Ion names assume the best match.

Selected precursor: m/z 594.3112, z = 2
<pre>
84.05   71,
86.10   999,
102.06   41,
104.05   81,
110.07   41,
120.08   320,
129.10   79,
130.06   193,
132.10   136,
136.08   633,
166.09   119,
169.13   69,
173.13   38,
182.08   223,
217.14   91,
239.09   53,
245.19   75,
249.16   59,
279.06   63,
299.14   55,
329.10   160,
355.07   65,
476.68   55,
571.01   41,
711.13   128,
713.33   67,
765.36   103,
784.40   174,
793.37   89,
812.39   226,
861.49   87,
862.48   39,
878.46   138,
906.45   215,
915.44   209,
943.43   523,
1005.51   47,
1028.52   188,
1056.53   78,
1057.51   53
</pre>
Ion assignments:
mz,ion
132.10,y1 +I
245.19,y2 +L
861.49,y7
713.33,b5
812.39,b6 +V
943.43,b7 +M
1056.53,b8 +L
299.14,a2
784.40,a6
915.44,a7
1028.52,a8
84.05,imm. E-H2O
86.10,imm. L/I
102.06,imm. E
104.05,imm. M
136.08,imm. Y
Putative IDs:
1) YYTREVMLI (99%)
Calculated monoisotopic mass: 1186.6056 Da
Precursor mass error: +1.9 ppm
Intensity explained: 59%
Cleavages seen: 5 of 8
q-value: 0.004
Protein: Splicing factor 3B subunit 1 (SF3B1, O75533)
Protein positions: 764-772
Protein's organism: Homo sapiens
Neutral mass: 1186.608 Da
Order not fixed by the main ion series: T3-E5

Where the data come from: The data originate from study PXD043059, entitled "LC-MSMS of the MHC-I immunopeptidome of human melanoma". Biological source: Homo sapiens. Experimental condition: extract: MHC class I immunoprecipitated peptides. Which protease was used? None; the peptides were measured undigested. Spectra from orbitrap.